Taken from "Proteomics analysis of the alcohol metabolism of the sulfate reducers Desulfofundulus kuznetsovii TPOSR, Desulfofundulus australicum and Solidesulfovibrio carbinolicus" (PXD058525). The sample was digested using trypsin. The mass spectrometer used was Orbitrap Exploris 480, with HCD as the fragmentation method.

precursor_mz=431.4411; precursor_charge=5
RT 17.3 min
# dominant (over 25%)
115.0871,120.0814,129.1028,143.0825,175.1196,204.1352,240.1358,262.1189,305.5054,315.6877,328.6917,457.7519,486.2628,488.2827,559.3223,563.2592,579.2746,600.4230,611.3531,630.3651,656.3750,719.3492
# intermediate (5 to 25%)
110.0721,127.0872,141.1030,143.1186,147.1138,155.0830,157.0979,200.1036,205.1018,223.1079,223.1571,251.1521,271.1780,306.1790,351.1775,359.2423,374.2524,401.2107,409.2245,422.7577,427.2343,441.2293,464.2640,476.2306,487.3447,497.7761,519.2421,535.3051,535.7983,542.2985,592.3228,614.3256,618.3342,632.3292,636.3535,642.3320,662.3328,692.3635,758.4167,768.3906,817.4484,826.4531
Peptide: EKPMKGEVIAVGPGKLAEDGK, fairly confident, 90%
Mods: none
Formula: C94H161N25O30S
Calculated mass: 2152.1562 Da
Precursor error: +6.0 ppm
Matched intensity: 28%
Protein: Co-chaperonin GroES (groES, A0A4P6HPJ2)
Measured neutral mass: 2152.169 Da
Order not fixed by the main ion series: E1-A10, G14-K15, A17-D19
Identified fragments: y10++ = 486.2628; y1-H2O = 129.1028; y9++ = 457.7519; y2 = 204.1352; b2-H2O = 240.1358; y9+++ = 305.5054; y6 = 632.3292; y11++ = 535.7983; b10++ = 542.2985; b8-H2O++ = 441.2293; y5 = 519.2421; y8 = 817.4484; b9-H2O++ = 497.7761; PMKGEV internal = 642.3320; y1 = 147.1138; y8++ = 409.2245
Probable co-eluting peptide: GGHVLATPAEAIR/3 at m/z 431.24, with y1 = 175.1196; b4 = 351.1775; y3 = 359.2423; b5 = 464.2640; y4 = 488.2827; y5 = 559.3223; b7 = 636.3535; y6 = 656.3750